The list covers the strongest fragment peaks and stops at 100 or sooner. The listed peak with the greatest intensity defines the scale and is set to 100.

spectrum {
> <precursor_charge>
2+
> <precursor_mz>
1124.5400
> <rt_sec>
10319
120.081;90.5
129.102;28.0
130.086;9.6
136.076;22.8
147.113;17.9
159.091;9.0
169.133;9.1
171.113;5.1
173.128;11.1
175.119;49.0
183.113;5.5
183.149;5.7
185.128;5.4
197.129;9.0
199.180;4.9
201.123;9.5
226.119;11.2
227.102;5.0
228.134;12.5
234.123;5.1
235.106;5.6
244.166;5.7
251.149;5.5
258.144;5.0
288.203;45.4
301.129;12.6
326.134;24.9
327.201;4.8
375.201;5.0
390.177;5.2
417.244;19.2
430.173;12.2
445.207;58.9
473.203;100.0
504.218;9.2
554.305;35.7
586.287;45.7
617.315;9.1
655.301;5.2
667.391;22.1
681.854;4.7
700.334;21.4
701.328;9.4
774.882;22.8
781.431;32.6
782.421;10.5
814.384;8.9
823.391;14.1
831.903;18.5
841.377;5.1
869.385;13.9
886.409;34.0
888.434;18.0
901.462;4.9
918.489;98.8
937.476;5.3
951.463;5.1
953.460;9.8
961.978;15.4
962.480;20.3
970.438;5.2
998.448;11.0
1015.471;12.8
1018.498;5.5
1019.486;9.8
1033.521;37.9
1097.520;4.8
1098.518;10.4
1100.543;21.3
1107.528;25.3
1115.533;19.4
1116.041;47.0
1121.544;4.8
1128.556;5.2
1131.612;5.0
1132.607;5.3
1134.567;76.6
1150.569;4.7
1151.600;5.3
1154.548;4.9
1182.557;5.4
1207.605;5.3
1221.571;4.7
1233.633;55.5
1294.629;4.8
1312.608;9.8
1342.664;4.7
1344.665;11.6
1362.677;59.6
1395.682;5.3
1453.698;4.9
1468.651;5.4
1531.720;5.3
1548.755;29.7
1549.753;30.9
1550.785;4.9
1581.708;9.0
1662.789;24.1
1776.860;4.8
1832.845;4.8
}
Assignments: y1 +R 175.119, y2 +L 288.203, y3 +E 417.244, y4 +H 554.305, y5 +L 667.391, y6 +N 781.431, y7 +H 918.489, y8 +D 1033.521, y9 +T 1134.567, y10 +V 1233.633, y10++ 617.315, y11 +E 1362.677, y12 +W 1548.755, y12++ 774.882, y13 +N 1662.789, y13++ 831.903, y14++ +L 888.434, y15++ +F 961.978, y16++ +D 1019.486, b3 +[Gln->pyro-Glu]-QVD 326.134, b4 +F 473.203, b5 +L 586.287, b6 +N 700.334, b7 +W 886.409, b13 1581.708, y7-NH3 901.462, y11-H2O 1344.665, y12-NH3 1531.720, y13-NH3++ 823.391, y15-NH3++ 953.460, b7-NH3 869.385, a2 183.113, a4 445.207, precursor-H2O++ 1115.533, precursor-NH3++ 1116.041, internal VT-CO 173.128, internal VT 201.123, internal LN 228.134, internal LH 251.149, internal NW 301.129, internal FLN 375.201, internal NWE 430.173, imm(F) 120.081, imm(W) 159.091, y15++ isotope 962.480, y12 isotope 1549.753
Proposed peptide: [Gln->pyro-Glu]-QVDFLNWEVTDHNLHELR
Probability: 99%
Other possibilities: none found
PTMs: cyclisation to pyroglutamate on the N-terminus; Elemental formula: C101H146N28O31; Monoisotopic mass: 2247.0709 Da; Intensity explained: 76%; Bonds covered: 16 of 17; Source protein: U3 small nucleolar ribonucleoprotein protein IMP3 (IMP3, Q9NV31); Position in protein: 15-32; Taxon: Homo sapiens; Precursor neutral mass: 2247.065 Da; Residues whose order the peaks leave open: Q1-V2

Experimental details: Sampled organism(s): Homo sapiens. Digestion: trypsin. MS/MS fragmentation: HCD.